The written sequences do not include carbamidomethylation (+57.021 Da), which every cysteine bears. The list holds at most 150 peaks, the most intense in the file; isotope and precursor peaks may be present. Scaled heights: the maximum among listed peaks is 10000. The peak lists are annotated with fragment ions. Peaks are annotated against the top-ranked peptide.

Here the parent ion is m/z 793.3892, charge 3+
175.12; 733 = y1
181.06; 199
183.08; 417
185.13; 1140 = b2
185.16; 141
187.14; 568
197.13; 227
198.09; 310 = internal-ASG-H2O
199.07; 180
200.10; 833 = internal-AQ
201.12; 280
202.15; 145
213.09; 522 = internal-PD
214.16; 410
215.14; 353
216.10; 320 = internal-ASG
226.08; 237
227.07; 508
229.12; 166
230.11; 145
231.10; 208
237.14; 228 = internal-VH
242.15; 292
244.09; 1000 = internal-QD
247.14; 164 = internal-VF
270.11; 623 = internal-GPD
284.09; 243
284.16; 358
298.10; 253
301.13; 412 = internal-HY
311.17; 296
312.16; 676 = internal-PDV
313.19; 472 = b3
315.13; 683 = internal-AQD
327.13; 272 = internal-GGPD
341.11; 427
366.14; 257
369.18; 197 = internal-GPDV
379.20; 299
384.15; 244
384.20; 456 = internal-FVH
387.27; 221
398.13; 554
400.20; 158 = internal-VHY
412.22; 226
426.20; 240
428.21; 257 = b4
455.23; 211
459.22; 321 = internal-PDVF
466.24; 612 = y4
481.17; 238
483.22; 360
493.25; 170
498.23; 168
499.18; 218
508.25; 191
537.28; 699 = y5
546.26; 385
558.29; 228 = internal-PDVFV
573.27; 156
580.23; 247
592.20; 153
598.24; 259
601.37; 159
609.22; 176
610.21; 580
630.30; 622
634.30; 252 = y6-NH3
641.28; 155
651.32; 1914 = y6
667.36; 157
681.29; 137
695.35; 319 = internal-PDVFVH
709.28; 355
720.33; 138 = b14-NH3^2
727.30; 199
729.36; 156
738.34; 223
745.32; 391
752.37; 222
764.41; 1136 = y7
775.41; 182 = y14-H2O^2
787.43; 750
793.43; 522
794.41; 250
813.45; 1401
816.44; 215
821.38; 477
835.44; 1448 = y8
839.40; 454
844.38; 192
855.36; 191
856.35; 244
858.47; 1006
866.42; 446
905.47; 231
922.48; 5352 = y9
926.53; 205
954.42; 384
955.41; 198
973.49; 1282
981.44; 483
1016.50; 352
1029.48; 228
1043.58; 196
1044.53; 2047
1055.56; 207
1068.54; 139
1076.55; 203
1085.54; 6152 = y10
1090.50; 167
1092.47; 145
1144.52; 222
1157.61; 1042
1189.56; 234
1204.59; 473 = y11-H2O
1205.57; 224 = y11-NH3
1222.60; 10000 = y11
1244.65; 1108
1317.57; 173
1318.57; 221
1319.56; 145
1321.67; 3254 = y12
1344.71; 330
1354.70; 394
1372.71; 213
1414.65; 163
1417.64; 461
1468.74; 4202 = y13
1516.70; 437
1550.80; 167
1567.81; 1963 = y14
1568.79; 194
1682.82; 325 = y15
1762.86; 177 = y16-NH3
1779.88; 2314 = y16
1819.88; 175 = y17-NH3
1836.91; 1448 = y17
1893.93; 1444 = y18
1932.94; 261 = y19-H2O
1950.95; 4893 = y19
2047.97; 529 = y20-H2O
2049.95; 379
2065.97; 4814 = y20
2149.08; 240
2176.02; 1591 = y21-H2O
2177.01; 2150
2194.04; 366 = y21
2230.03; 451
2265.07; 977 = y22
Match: IAQDGGGPDVFVHYSAINASGFR
Estimated confidence: 99%
Molecular formula: C106H156N30O33 | Theoretical neutral mass: 2377.1451 Da | Precursor error: +0.3 ppm | Explained intensity: 65% | Cleavages seen: 20 of 22 | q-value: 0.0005 | Observed mass: 2377.146 Da | Specificity: one end was not made by the enzyme

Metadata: The sample analysed here came from Streptomyces rimosus subsp. rimosus. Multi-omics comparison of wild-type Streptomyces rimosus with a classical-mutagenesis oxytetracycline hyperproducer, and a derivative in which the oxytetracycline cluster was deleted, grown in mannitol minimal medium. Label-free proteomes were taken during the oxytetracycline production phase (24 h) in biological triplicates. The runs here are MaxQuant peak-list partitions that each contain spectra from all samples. Recorded for this sample: material: cells. Proteins were cut into peptides with trypsin. Analysis was carried out on Q Exactive HF. Peaks come from MaxQuant's processed lists, in which most multiply charged fragments are given as 1+.